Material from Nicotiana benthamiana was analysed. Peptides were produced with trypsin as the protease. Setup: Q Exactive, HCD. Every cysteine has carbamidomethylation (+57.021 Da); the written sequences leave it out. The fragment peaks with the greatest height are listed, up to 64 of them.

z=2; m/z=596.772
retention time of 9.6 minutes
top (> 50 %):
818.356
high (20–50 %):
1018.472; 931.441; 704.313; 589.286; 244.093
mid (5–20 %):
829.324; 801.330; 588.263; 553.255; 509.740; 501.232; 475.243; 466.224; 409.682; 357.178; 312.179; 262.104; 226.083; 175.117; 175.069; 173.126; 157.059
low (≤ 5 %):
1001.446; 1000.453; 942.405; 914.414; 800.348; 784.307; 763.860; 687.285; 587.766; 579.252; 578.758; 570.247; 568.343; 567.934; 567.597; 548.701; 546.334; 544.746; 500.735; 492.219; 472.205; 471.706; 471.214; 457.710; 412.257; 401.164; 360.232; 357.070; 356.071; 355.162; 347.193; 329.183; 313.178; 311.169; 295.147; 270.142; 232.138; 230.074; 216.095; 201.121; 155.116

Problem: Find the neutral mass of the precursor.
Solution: 1191.529 Da, the result of (m/z minus 1.00728) times 2.

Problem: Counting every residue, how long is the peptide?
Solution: 10 amino acid residues.

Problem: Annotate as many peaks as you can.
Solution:
- 157.06: b2-H2O
- 175.07: b2
- 175.12: y1
- 244.09: b3-H2O
- 262.10: b3
- 312.18: y2
- 357.18: b4-H2O
- 401.16: y6-NH3²⁺
- 409.68: y6²⁺
- 457.71: y7-NH3²⁺
- 466.22: y7²⁺
- 472.21: b5-NH3
- 475.24: y3
- 500.74: y8-H2O²⁺
- 501.23: y8-NH3²⁺
- 509.74: y8²⁺
- 544.75: y9-NH3²⁺
- 553.26: y9²⁺
- 587.77: precursor-H2O²⁺
- 588.26: precursor-NH3²⁺
- 589.29: y4
- 687.29: y5-NH3
- 704.31: y5
- 800.35: y6-H2O
- 801.33: y6-NH3
- 818.36: y6
- 914.41: y7-NH3
- 931.44: y7
- 1000.45: y8-H2O
- 1001.45: y8-NH3
- 1018.47: y8

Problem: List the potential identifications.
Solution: SSSINDNYHR
Confidence in the match: near certain, 99%

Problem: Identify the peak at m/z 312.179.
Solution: The signal at m/z 312.179 corresponds to y2, namely the last 2 residues (HR), charge 1+.

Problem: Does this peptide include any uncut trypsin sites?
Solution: No, none.

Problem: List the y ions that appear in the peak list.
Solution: y1, y2, y3, y4, y5, y6, y7, y8 and y9.